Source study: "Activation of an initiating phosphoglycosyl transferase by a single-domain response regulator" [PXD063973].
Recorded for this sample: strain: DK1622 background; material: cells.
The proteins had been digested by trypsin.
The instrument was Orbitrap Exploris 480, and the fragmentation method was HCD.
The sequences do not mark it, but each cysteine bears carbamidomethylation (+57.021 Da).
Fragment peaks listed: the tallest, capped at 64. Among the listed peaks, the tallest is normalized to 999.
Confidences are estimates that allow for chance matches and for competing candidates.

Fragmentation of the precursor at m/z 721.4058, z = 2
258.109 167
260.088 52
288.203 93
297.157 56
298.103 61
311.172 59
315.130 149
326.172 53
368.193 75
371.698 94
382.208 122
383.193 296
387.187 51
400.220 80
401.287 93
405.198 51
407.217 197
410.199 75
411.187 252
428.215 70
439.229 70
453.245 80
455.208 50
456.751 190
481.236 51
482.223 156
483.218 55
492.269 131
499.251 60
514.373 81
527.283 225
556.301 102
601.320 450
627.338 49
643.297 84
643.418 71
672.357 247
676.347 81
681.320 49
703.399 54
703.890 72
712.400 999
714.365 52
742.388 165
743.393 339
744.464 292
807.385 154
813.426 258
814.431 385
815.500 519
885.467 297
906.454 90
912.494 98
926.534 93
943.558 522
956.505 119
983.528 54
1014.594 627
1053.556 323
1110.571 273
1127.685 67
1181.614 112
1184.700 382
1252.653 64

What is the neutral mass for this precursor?
Computed: 1440.797 Da. Method: (m/z − 1.00728) × 2.

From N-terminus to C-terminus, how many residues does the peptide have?
The peptide has 13 residues.

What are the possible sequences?
QEGLAQATEIILR, probability 99%

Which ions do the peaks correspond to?
- 288.20: y2
- 401.29: y3
- 514.37: y4
- 643.42: y5
- 744.46: y6
- 815.50: y7
- 943.56: y8
- 1014.59: y9
- 1127.69: y10
- 1184.70: y11
- 258.11: b2
- 315.13: b3
- 428.22: b4
- 499.25: b5
- 926.53: y8-NH3
- 298.10: b3-NH3
- 410.20: b4-H2O
- 411.19: b4-NH3
- 481.24: b5-H2O
- 482.22: b5-NH3
- 681.32: b7-NH3
- 400.22: a4
- 712.40: prec-H2O++
Probable second peptide in the scan: WGVSAAAVAVAAGPAAAAAPVEEK, charge 3, m/z 722.05; its peaks: y3 405.20, y5 601.32, y6 672.36, b8 742.39, y7 743.39, b9 813.43, y8 814.43, y9 885.47, b10 912.49, y10 956.51, b11 983.53, y11 1053.56, y13 1181.61, y14 1252.65